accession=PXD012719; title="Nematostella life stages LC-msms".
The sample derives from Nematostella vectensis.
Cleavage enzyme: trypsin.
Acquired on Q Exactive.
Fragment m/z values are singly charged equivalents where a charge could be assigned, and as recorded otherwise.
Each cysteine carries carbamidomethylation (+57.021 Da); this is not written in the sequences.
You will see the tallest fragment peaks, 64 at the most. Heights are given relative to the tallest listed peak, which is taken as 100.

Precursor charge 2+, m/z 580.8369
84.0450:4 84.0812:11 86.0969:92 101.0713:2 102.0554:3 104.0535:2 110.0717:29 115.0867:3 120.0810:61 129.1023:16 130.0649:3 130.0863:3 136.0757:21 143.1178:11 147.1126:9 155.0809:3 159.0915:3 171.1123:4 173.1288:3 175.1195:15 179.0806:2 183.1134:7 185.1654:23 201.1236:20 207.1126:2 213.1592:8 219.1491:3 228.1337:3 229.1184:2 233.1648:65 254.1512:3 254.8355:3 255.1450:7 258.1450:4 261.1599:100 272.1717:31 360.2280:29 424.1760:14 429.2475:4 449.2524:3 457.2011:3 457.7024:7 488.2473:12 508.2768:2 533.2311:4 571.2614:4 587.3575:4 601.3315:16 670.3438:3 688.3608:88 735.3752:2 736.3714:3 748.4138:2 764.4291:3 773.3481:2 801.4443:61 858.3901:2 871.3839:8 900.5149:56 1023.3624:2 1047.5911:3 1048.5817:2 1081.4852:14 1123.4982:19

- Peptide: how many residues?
  10 residues in total.

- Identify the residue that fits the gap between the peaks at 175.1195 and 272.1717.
  Taking the difference yields 97.0522, in agreement with proline (P), residue mass 97.0528.

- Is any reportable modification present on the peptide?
  No, there is none to report.

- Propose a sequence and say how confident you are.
  1. LFVISLSEPR (99%)

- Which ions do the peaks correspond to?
  84.05	immonium E-18
86.10	immonium L/I
102.06	immonium E
120.08	immonium F
173.13	internal-IS-28
175.12	y1
183.11	internal-IS-18
185.17	internal-VI-28
201.12	internal-IS
213.16	internal-VI
233.16	a2
255.15	y2-17
261.16	b2
272.17	y2
360.23	b3
488.25	y4
601.33	y5
670.34	y6-18
688.36	y6
801.44	y7
900.51	y8
1047.59	y9

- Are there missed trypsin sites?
  None present.

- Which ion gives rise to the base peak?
  m/z 261.1599 is labelled b2, which refers to the first 2 residues (LF), charge 1+.

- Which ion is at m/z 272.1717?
  The signal at m/z 272.1717 corresponds to y2, namely the last 2 residues (PR), charge 1+.